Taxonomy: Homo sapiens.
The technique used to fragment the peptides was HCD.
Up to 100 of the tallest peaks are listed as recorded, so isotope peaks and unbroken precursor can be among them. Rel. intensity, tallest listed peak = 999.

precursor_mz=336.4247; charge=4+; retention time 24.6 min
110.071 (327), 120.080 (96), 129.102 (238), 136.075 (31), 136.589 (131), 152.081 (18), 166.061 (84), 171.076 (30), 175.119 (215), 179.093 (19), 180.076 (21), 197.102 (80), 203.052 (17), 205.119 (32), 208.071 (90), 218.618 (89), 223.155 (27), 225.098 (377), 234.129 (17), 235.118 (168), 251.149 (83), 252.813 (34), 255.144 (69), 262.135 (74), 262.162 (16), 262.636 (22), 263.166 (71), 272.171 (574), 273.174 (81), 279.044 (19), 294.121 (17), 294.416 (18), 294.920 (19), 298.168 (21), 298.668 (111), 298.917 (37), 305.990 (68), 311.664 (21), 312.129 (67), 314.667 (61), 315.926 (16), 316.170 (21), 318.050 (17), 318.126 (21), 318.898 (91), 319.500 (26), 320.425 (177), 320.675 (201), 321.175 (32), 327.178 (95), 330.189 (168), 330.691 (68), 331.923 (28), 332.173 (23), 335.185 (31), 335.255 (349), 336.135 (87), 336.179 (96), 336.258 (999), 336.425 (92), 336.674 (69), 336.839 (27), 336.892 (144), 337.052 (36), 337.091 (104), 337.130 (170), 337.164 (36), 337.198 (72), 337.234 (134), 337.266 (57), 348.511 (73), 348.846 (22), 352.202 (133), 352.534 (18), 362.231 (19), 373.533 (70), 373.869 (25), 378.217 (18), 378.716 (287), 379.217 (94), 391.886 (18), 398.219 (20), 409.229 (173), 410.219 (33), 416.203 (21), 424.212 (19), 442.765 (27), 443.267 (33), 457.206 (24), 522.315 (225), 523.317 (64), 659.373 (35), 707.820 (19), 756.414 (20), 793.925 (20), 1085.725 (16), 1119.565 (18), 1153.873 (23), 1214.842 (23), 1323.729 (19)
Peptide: SHSM(+15.99)KPHLHPR (very high, 99%)
Elemental formula: C57H91N21O15S | Calculated monoisotopic mass: 1341.6724 Da | Error: -2.0 ppm | Share of listed intensity explained: 48% | Source protein: Lysozyme g-like protein 2 (LYG2, Q86SG7) | Protein positions: 24-34 | Organism: Homo sapiens | Precursor neutral mass: 1341.670 Da | Order taken from the database: none
What each peak is: 110.071 = immonium H; 136.589 = y2++; 175.119 = y1; 197.102 = a2; 205.119 = y3++; 223.155 = int. HL-CO; 225.098 = b2; 235.118 = int. PH; 251.149 = int. HL; 252.813 = y6+++; 255.144 = y2-NH3; 272.171 = y2; 273.174 = y2 13C; 294.121 = b3-H2O; 312.129 = b3; 314.667 = y10++++; 320.425 = precursor-CH4SO++++; 320.675 = precursor-CH4SO++++ 13C; 330.189 = y5++; 330.691 = y5++ 13C; 331.923 = precursor-H2O++++; 332.173 = precursor-H2O++++ 13C; 336.425 = precursor++++; 336.674 = precursor++++ 13C; 373.533 = y9+++; 373.869 = y9+++ 13C; 378.716 = y6++; 379.217 = y6++ 13C; 409.229 = y3; 442.765 = y7++; 522.315 = y4; 523.317 = y4 13C; 659.373 = y5